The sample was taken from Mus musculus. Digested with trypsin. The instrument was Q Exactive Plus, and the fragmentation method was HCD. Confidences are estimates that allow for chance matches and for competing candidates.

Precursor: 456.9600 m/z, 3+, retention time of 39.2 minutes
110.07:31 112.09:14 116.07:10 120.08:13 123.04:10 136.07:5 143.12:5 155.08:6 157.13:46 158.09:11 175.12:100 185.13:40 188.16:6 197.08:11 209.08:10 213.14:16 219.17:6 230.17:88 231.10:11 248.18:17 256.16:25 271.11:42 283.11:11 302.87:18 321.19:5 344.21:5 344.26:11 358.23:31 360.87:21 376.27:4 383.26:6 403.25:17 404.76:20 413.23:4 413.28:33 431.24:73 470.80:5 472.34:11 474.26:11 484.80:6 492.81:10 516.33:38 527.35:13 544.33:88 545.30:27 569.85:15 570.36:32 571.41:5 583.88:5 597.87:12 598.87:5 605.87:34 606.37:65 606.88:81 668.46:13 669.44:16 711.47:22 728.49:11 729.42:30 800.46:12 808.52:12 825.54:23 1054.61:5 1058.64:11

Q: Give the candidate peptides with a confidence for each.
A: (tmt)-GGSLPPVK(tmt)R, 98%

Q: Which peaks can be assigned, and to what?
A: y1+ at 175.12; cleaved tag at 230.17; b4+ at 544.33; b3+ at 431.24; a4+ at 516.33; y5++ at 413.28; y5+ at 825.54; y4-NH3+ at 711.47; y5-NH3++ at 404.76; a3+ at 403.25; imm. R-NH3 at 112.09; y5-NH3+ at 808.52; y1-NH3+ at 158.09; y4+ at 728.49; b2+ at 344.21; b3-H2O+ at 413.23

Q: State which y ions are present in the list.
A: y1, y4 and y5.